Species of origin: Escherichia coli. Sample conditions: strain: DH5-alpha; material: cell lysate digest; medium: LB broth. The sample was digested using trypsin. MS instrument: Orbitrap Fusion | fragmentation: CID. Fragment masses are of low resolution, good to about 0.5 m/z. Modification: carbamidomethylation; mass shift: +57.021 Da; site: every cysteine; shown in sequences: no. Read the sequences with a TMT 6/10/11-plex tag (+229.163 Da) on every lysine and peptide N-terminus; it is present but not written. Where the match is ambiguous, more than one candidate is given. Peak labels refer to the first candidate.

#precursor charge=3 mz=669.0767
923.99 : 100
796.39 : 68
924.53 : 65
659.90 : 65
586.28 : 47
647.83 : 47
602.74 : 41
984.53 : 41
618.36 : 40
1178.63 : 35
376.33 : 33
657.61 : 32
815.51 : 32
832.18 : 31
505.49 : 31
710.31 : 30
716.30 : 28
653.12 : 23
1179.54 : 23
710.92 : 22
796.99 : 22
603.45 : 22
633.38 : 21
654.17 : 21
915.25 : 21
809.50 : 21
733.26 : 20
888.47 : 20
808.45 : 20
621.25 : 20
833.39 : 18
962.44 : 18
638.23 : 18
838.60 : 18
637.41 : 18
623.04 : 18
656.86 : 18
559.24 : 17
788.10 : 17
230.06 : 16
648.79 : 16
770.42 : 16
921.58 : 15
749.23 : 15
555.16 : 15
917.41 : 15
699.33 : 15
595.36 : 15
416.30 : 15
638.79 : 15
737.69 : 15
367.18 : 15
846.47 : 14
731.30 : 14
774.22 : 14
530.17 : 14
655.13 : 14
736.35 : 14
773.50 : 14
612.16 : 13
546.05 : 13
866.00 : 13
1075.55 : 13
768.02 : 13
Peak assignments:
376.33: y1 +K
505.49: y4^2+ +EFK
618.36: y6^2+ +PE
710.31: y8^2+ +LA
768.02: y9^2+ +D
586.28: b3 +QID
699.33: b4 +L
770.42: b5 +A
815.51: b10^2+
Proposed peptide: QIDLAPEEFKK
Confidence: 98%
Calculated monoisotopic mass: 2004.1864 Da | Matched intensity: 16% | Source protein: Putative lipoprotein AcfD homolog (yghJ, P0CK95) | Species: Escherichia coli | Measured neutral mass: 2004.208 Da | Order taken from the database: Q1-I2, P6-E7, E8-K10